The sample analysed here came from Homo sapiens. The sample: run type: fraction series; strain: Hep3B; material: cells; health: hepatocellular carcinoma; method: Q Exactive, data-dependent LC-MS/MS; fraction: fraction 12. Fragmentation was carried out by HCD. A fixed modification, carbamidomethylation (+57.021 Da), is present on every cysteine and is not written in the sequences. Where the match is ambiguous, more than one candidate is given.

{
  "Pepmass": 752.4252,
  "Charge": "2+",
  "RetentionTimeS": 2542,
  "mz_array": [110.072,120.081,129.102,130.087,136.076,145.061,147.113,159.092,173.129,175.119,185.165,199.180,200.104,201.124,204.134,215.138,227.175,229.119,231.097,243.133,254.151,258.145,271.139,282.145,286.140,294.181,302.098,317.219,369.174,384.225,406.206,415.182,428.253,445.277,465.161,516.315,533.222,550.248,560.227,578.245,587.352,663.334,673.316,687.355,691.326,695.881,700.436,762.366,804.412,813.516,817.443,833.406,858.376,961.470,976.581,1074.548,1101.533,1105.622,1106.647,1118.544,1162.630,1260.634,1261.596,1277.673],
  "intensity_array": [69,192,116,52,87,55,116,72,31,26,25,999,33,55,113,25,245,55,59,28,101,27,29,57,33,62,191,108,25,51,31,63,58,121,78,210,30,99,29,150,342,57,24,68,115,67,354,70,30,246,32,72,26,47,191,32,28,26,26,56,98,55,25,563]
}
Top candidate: LLN[+0.9840]GEYLLAAQLGK - almost certain
Modifications: deamidation on N3 | Share of listed intensity explained: 73% | Observed mass: 1502.836 Da
Annotation: 199.180 is a2+, 1277.673 is y12+, 700.436 is y7+, 587.352 is y6+, 813.516 is y8+, 227.175 is b2+, 516.315 is y5+, 302.098 is internal N[+0.9840]GE, 976.581 is y9+, 445.277 is y4+, 147.113 is y1+, 129.102 is y1-H2O+, 691.326 is b6+, 204.134 is y2+, 317.219 is y3+, 136.076 is Imm-Y, 465.161 is internal N[+0.9840]GEY, 695.881 is y13++, 415.182 is internal LN[+0.9840]GE, 428.253 is y4-NH3+, 663.334 is a6+, 1260.634 is y12-NH3+, 201.124 is internal LN[+0.9840]-CO, 229.119 is internal LN[+0.9840], 130.087 is y1-NH3+, 384.225 is internal LAAQ, 286.140 is internal LN[+0.9840]G, 200.104 is internal AQ, 804.412 is b7+, 271.139 is internal AAQ, 1105.622 is y10+, 673.316 is b6-H2O+